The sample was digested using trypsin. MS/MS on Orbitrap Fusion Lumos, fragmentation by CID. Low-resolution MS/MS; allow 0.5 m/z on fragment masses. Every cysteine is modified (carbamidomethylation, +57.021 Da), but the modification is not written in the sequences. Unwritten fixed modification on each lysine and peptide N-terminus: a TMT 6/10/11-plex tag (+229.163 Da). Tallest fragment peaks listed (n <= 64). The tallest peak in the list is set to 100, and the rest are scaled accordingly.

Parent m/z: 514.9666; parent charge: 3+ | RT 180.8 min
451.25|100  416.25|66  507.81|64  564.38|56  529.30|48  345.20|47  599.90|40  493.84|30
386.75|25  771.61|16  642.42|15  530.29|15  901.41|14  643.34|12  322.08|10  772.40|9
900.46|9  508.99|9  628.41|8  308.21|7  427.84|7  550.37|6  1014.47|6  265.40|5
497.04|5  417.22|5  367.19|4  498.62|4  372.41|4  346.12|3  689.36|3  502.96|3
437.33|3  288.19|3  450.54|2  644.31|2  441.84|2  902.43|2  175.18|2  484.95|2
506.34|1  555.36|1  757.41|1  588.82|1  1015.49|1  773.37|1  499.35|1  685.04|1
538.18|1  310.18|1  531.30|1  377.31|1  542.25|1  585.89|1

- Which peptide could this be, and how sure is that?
  HYLEELLAGLR, almost certain

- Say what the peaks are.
  451.25 b5²⁺ or y8²⁺; 416.25 y4; 564.38 b7²⁺; 529.30 y5; 345.20 y3; 599.90 b8²⁺; 771.61 y7; 642.42 y6; 901.41 b5; 322.08 b3²⁺ or y6²⁺; 900.46 y8; 628.41 b9²⁺; 1014.47 b6; 417.22 y4 isotope; 367.19 b1; 288.19 y2; 441.84 y8-H2O²⁺; 902.43 b5 isotope; 1015.49 b6 isotope

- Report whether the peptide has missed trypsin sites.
  None.

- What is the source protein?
  AP-5 complex subunit beta-1 (AP5B1, Q2VPB7), residues 439 to 449.

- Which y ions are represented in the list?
  y2, y3, y4, y5, y6, y7 and y8.

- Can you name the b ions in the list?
  b1, b5, b6, b7, b8 and b9.